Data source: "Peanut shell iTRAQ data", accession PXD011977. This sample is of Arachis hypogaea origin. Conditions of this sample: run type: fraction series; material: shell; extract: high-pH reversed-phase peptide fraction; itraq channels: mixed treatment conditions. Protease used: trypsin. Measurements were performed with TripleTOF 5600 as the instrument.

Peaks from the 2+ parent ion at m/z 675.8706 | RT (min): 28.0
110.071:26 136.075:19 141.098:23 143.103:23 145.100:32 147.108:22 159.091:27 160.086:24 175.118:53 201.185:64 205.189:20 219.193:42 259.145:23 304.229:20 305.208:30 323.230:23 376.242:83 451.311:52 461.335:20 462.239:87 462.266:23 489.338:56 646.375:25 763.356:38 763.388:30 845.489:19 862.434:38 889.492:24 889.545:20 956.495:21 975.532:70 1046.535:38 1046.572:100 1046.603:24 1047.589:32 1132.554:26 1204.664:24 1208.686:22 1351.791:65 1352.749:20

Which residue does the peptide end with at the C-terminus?
Arginine [R].

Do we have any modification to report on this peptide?
The answer is yes: an iTRAQ 8-plex tag on the N-terminus.

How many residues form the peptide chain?
Its length is 9 residues.

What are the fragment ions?
175.118 y_1, 462.239 y_3, 763.388 y_6, 862.434 y_7, 975.532 y_8, 489.338 b_2, 889.545 b_6, 259.145 y_2-NH3, 461.335 a_2, 159.091 immonium W

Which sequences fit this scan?
[+304.2054]-ALVVSDWTR, near certain, 98%

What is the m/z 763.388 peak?
m/z 763.388 = y_6; the last 6 residues (VSDWTR), charge 1+.

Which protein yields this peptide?
NADH:ubiquinone reductase (non-electrogenic) (Ahy_A02g005816, A0A445E8H6), residues 561 to 569.

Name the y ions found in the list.
y1, y3, y6, y7 and y8.